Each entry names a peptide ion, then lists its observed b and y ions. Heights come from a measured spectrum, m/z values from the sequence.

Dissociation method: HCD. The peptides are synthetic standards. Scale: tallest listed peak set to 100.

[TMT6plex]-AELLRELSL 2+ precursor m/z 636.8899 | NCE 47
(132.102 14) <y(1)>
(219.134 17) <y(2)>
(301.207 21) <b(1)>
(406.763 20) <b(5)++>
(430.250 80) <b(2)>
(471.285 10) <b(6)++>
(527.827 3) <b(7)++>
(543.334 100) <b(3)>
(571.343 6) <b(8)++>
(617.362 9) <y(5)>
(656.418 34) <b(4)>
(730.446 12) <y(6)>
(843.530 10) <y(7)>
(972.572 4) <y(8)>

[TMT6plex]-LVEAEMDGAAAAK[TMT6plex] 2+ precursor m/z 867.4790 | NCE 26
(343.254 48) <b(1)>
(376.276 58) <y(1)>
(442.323 39) <b(2)>
(447.313 36) <y(2)>
(518.350 27) <y(3)>
(571.365 48) <b(3)>
(589.387 27) <y(4)>
(642.402 28) <b(4)>
(660.424 8) <y(5)>
(717.446 100) <y(6)>
(771.445 39) <b(5)>
(832.473 34) <y(7)>
(902.485 18) <b(6)>
(963.513 29) <y(8)>
(1017.512 90) <b(7)>
(1074.534 9) <b(8)>
(1092.556 26) <y(9)>
(1145.571 24) <b(9)>
(1163.593 36) <y(10)>
(1216.608 23) <b(10)>
(1287.645 22) <b(11)>
(1292.635 36) <y(11)>
(1358.682 23) <b(12)>
(1391.704 38) <y(12)>

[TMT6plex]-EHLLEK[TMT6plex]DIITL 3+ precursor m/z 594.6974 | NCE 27
(132.102 6) <y(1)>
(233.150 63) <y(2)>
(248.639 2) <b(2)++>
(305.182 12) <b(3)++>
(346.234 8) <y(3)>
(361.724 12) <b(4)++>
(426.245 10) <b(5)++>
(496.272 14) <b(2)>
(604.874 14) <b(6)++>
(609.356 8) <b(3)>
(662.387 39) <b(7)++>
(718.929 84) <b(8)++>
(775.471 100) <b(9)++>
(825.995 10) <b(10)++>
(931.603 2) <y(6)>
(1060.645 4) <y(7)>

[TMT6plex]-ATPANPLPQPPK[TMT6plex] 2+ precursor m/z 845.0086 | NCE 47
(301.207 79) <b(1)>
(376.276 100) <y(1)>
(402.255 76) <b(2)>
(473.328 66) <y(2)>
(499.308 3) <b(3)>
(570.381 56) <y(3)>
(684.388 51) <b(5)>
(781.441 5) <b(6)>
(795.493 2) <y(5)>
(894.525 2) <b(7)>

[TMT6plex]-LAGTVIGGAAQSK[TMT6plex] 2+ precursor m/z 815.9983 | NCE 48
(343.254 100) <b(1)>
(376.276 28) <y(1)>
(414.291 55) <b(2)>
(463.308 28) <y(2)>
(471.313 66) <b(3)>
(572.361 88) <b(4)>
(591.366 9) <y(3)>
(662.403 7) <y(4)>
(671.429 28) <b(5)>
(733.441 2) <y(5)>
(784.513 7) <b(6)>
(790.462 3) <y(6)>
(841.534 5) <b(7)>
(847.484 5) <y(7)>
(898.556 7) <b(8)>
(960.568 3) <y(8)>
(969.593 3) <b(9)>

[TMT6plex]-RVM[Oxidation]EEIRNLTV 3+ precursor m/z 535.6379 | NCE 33
(118.086 33) <y(1)>
(219.134 100) <y(2)>
(445.734 33) <b(5)++>
(502.276 33) <b(6)++>
(715.446 33) <y(6)>

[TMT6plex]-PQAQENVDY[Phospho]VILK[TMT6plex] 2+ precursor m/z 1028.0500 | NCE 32
(376.276 100) <y(1)>
(455.282 24) <b(2)>
(489.360 41) <y(2)>
(526.319 26) <b(3)>
(602.444 28) <y(3)>
(654.377 20) <b(4)>
(783.420 26) <b(5)>
(897.463 12) <b(6)>
(944.542 25) <y(5)>
(996.531 41) <b(7)>
(1059.569 9) <y(6)>
(1111.558 25) <b(8)>
(1272.680 12) <y(8)>
(1354.588 9) <b(9)>
(1453.656 11) <b(10)>
(1566.740 13) <b(11)>
(1600.818 8) <y(11)>
(1679.824 15) <b(12)>

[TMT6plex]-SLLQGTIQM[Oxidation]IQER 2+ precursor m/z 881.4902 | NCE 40
(175.119 56) <y(1)>
(304.162 8) <y(2)>
(317.202 100) <b(1)>
(430.286 85) <b(2)>
(432.220 10) <y(3)>
(543.370 55) <b(3)>
(545.304 15) <y(4)>
(671.429 33) <b(4)>
(728.450 22) <b(5)>
(829.498 42) <b(6)>
(942.582 15) <b(7)>
(1070.641 12) <b(8)>

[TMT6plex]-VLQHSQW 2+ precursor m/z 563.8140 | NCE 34
(205.097 7) <y(1)>
(329.239 15) <b(1)>
(333.156 10) <y(2)>
(354.224 52) <b(4)++>
(397.740 73) <b(5)++>
(420.188 5) <y(3)>
(442.323 22) <b(2)>
(461.769 54) <b(6)++>
(557.247 6) <y(4)>
(570.381 100) <b(3)>
(707.440 40) <b(4)>
(794.472 23) <b(5)>

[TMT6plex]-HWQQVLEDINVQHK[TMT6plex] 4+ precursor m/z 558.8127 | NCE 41
(184.118 3) <b(1)++>
(257.171 16) <y(2)++>
(277.158 13) <b(2)++>
(321.200 2) <y(3)++>
(341.187 49) <b(3)++>
(367.229 100) <b(1)>
(370.734 5) <y(4)++>
(376.276 86) <y(1)>
(405.216 53) <b(4)++>
(427.756 8) <y(5)++>
(454.751 16) <b(5)++>
(484.298 7) <y(6)++>
(511.293 3) <b(6)++>
(513.335 82) <y(2)>
(541.811 5) <y(7)++>
(553.308 37) <b(2)>
(575.814 2) <b(7)++>
(606.333 6) <y(8)++>
(633.327 7) <b(8)++>
(641.393 30) <y(3)>
(662.875 6) <y(9)++>
(681.367 42) <b(3)>
(712.409 1) <y(10)++>
(740.462 13) <y(4)>
(809.426 16) <b(4)>
(854.505 15) <y(5)>
(908.494 5) <b(5)>
(967.589 3) <y(6)>
(1021.578 2) <b(6)>
(1082.616 3) <y(7)>
(1211.658 2) <y(8)>
(1265.648 2) <b(8)>

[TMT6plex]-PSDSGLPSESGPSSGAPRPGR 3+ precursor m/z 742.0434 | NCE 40
(175.119 18) <y(1)>
(232.140 1) <y(2)>
(291.677 8) <y(5)++>
(327.196 3) <y(6)++>
(329.193 34) <y(3)>
(355.706 4) <y(7)++>
(399.222 4) <y(8)++>
(414.255 6) <b(2)>
(442.738 1) <y(9)++>
(491.265 19) <y(10)++>
(519.776 18) <y(11)++>
(529.282 44) <b(3)>
(563.292 28) <y(12)++>
(582.347 7) <y(5)>
(616.314 12) <b(4)>
(627.813 4) <y(13)++>
(671.329 3) <y(14)++>
(673.335 84) <b(5)>
(710.406 7) <y(7)>
(719.855 26) <y(15)++>
(776.397 3) <y(16)++>
(786.419 100) <b(6)>
(797.438 6) <y(8)>
(804.908 5) <y(17)++>
(848.424 36) <y(18)++>
(883.472 4) <b(7)>
(884.470 5) <y(9)>
(905.938 2) <y(19)++>
(948.468 3) <b(18)++>
(949.454 3) <y(20)++>
(970.504 10) <b(8)>
(981.522 8) <y(10)>
(1025.506 13) <b(20)++>
(1038.544 8) <y(11)>
(1099.547 12) <b(9)>
(1125.576 8) <y(12)>
(1186.579 8) <b(10)>
(1243.600 9) <b(11)>
(1254.619 2) <y(13)>
(1341.651 2) <y(14)>
(1438.703 6) <y(15)>

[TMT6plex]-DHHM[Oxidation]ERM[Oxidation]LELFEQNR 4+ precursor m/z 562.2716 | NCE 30
(175.119 19) <y(1)>
(241.632 2) <b(2)++>
(256.122 1) <b(4)+++>
(289.162 5) <y(2)>
(310.161 10) <b(3)++>
(345.197 57) <b(1)>
(347.169 7) <y(5)++>
(383.679 3) <b(4)++>
(403.711 1) <y(6)++>
(417.220 23) <y(3)>
(437.876 5) <b(8)+++>
(448.200 3) <b(5)++>
(480.890 25) <b(9)+++>
(482.256 30) <b(2)>
(518.585 16) <b(10)+++>
(546.263 100) <y(4)>
(567.608 19) <b(11)+++>
(588.943 12) <y(13)+++>
(610.622 2) <b(12)+++>
(619.315 2) <b(3)>
(634.630 15) <y(14)+++>
(656.310 2) <b(8)++>
(693.331 35) <y(5)>
(720.832 24) <b(9)++>
(740.864 5) <y(11)++>
(777.374 14) <b(10)++>
(806.416 15) <y(6)>
(814.382 5) <y(12)++>
(850.908 3) <b(11)++>

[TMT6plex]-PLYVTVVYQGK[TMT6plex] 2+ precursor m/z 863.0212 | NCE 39
(327.223 11) <b(1)>
(376.276 68) <y(1)>
(433.297 46) <y(2)>
(440.307 96) <b(2)>
(561.356 23) <y(3)>
(603.370 100) <b(3)>
(702.439 57) <b(4)>
(724.419 32) <y(4)>
(803.486 53) <b(5)>
(823.488 19) <y(5)>
(902.555 19) <b(6)>
(922.556 8) <y(6)>
(1001.623 16) <b(7)>
(1023.604 12) <y(7)>
(1122.672 8) <y(8)>